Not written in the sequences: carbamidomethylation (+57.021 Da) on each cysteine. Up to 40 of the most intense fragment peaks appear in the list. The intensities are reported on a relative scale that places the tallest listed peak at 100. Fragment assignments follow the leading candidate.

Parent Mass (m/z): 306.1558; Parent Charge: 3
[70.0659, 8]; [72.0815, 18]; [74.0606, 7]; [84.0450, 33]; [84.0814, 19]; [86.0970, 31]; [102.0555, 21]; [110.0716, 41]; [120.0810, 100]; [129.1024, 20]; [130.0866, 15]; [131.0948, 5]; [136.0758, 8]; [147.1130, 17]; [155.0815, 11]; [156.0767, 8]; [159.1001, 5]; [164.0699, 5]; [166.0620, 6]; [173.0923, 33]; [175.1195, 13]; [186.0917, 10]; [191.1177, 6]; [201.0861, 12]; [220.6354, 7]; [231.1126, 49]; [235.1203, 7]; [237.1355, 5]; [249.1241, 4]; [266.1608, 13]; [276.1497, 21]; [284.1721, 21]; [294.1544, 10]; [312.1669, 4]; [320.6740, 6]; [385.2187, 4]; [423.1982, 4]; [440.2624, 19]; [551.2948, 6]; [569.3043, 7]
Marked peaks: 147.11 -> y1+ +K, 74.06 -> y1++, 284.17 -> y2+ +H, 440.26 -> y4+ +GV, 220.64 -> y4++, 569.30 -> y5+ +E, 320.67 -> y6++ +A, 129.10 -> y1-H2O+, 130.09 -> y1-NH3+, 266.16 -> y2-H2O+, 551.29 -> y5-H2O+, 276.15 -> y5-H2O++, 102.06 -> a1+, 249.12 -> a2+, 173.09 -> internal AE-CO, 201.09 -> internal AE, 237.14 -> internal VH, 294.15 -> internal GVH, 423.20 -> internal EGVH, 72.08 -> imm. V, 84.05 -> imm. E-H2O, 84.08 -> imm. K-NH3, 110.07 -> imm. H, 120.08 -> imm. F
Best match: EFAEGVHK
Certainty: firm, 99%
Modifications: none
Chemical formula: C41H61N11O13
Monoisotopic mass: 915.4450 Da
Error: +0.6 ppm
Share of listed intensity explained: 72%
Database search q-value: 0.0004
Protein's organism: Caenorhabditis elegans
Observed mass: 915.446 Da
Order not shown by the fragments: E1-F2, G5-V6

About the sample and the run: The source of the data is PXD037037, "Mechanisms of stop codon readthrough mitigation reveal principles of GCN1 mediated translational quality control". Species in the dataset: Caenorhabditis elegans and Homo sapiens. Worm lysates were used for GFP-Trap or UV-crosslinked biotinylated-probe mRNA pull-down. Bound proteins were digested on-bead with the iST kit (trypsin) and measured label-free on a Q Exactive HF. Digestion protease: trypsin. Acquisition details: instrument Q Exactive HF, fragmentation HCD.